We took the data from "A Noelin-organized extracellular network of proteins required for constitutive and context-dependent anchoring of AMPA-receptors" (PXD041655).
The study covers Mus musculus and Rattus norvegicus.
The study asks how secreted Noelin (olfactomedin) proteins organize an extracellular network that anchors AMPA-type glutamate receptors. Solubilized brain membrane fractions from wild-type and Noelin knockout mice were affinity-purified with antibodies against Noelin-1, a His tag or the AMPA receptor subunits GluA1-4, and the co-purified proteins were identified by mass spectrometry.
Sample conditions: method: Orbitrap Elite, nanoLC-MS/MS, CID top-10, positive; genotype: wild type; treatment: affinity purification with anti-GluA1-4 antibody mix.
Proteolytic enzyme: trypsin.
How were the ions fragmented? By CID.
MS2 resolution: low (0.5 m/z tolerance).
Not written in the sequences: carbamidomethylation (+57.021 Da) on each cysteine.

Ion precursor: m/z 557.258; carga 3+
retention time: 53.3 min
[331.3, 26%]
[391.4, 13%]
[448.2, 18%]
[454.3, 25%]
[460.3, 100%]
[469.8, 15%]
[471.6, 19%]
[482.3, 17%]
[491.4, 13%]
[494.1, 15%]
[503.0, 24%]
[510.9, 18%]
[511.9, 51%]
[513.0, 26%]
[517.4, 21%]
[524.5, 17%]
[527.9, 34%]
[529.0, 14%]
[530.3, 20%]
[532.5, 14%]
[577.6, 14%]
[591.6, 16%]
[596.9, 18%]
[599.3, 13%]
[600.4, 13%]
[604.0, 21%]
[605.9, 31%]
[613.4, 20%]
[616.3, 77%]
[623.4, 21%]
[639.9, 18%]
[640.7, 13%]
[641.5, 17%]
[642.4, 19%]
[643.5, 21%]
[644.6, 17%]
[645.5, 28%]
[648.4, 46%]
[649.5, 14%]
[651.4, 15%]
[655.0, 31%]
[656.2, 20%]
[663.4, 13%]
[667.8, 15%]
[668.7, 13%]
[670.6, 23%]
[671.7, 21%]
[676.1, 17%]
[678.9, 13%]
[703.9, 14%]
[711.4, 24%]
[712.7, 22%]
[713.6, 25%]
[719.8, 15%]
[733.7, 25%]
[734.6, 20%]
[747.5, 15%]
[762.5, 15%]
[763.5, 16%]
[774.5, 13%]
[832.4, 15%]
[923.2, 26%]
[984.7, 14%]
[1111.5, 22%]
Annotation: 331.3 [y3], 454.3 [y8²⁺], 460.3 [y4], 511.9 [y9²⁺], 527.9 [b9²⁺], 599.3 [y6-NH3], 604.0 [y11²⁺], 605.9 [b11²⁺], 616.3 [y6], 648.4 [b6], 649.5 [b6 isotope], 670.6 [b12²⁺], 719.8 [b13²⁺], 747.5 [y7], 763.5 [b7], 1111.5 [b10]
Likeliest peptide: FTQSALDCMGVEVGR [99%]
Modifications: only the fixed ones
Molecular formula: C69H112N20O24S2
Monoisotopic mass: 1668.7600 Da
Matched intensity: 38%
Source protein: Dynactin subunit 1 (Dctn1, O08788)
Location: 752-766
Organism: Mus musculus
Residues whose order the peaks leave open: F1-S4, A5-L6, G14-R15